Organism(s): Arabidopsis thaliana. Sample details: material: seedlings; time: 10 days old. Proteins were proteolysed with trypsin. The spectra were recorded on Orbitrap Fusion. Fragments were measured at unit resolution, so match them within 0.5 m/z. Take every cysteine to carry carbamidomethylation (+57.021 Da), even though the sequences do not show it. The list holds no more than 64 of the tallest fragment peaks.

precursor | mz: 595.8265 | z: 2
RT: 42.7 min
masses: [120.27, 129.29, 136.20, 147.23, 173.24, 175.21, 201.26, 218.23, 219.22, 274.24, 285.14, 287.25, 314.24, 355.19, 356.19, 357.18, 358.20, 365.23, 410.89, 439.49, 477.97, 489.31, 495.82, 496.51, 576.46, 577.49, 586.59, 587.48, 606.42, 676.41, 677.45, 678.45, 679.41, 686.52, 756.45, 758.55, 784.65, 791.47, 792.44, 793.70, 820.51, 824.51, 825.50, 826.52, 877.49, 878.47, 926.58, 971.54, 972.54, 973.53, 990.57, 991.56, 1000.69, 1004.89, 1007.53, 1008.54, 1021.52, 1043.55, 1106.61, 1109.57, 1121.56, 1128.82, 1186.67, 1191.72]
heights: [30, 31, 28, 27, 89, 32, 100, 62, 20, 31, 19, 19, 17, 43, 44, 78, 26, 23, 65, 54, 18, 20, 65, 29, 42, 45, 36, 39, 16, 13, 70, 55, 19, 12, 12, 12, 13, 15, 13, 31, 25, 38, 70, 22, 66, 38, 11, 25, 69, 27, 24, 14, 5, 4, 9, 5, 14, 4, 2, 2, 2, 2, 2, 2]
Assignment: SLLGPM(ox)GLTSAK 0.99
Molecular formula: C51H91N13O17S; Theoretical neutral mass: 1189.6377 Da; Error: +0.7 ppm; Explained intensity: 41%; Precursor neutral mass: 1189.638 Da
Peaks accounted for:
y1-H2O: 129.29
y1: 147.23
a2: 173.24
b2: 201.26
y2: 218.23
y3-H2O: 287.25
b3: 314.24
y8 2+: 410.89
y9 2+: 439.49
y10 2+: 495.82
y6: 576.46
precursor-H2O 2+: 586.59
y8: 820.51
y9: 877.49
y9 isotope: 878.47
y10: 990.57
y10 isotope: 991.56